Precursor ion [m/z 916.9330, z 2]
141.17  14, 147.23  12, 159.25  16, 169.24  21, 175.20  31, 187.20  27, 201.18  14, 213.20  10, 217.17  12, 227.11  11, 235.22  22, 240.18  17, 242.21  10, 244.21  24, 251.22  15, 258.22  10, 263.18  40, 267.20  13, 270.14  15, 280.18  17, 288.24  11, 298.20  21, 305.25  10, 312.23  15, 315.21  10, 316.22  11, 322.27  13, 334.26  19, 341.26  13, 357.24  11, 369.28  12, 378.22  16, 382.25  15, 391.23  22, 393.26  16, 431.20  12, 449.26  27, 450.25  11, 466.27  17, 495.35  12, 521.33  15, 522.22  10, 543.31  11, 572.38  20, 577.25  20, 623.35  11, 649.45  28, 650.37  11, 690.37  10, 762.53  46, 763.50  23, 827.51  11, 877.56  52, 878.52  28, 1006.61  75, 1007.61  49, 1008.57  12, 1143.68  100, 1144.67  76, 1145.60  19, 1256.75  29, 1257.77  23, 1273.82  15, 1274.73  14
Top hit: ADFDQLHEDIQQAFR (0.99)
Modifications: none | Formula: C80H117N23O27 | Theoretical neutral mass: 1831.8489 Da | Bonds covered: 13 of 14 | Protein match: H(+)-transporting two-sector ATPase (551093, A0A7M7II03) | Residues: 598-612 | Taxon: Apis mellifera
Annotation:
- 175.20: y1
- 322.27: y2
- 393.26: y3
- 521.33: y4
- 649.45: y5
- 762.53: y6
- 877.56: y7
- 1006.61: y8
- 1143.68: y9
- 572.38: y9++
- 1256.75: y10
- 187.20: b2
- 334.26: b3
- 449.26: b4
- 577.25: b5
- 690.37: b6
- 827.51: b7
- 305.25: y2-NH3
- 169.24: b2-H2O
- 316.22: b3-H2O
- 431.20: b4-H2O
- 159.25: a2
- 450.25: b4 isotope
- 650.37: y5 isotope
- 763.50: y6 isotope
- 878.52: y7 isotope
- 1007.61: y8 isotope
- 1144.67: y9 isotope
- 1257.77: y10 isotope

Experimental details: Species sampled: Apis mellifera. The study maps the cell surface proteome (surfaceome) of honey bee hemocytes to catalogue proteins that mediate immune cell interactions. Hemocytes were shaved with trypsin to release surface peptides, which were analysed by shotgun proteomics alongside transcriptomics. Conditions of this sample: material: hemocytes; extract: cell-surface tryptic shaving peptides. The proteins had been digested by trypsin. Setup: Orbitrap Exploris 240, HCD. Expect fragment mass errors of up to 0.5 m/z.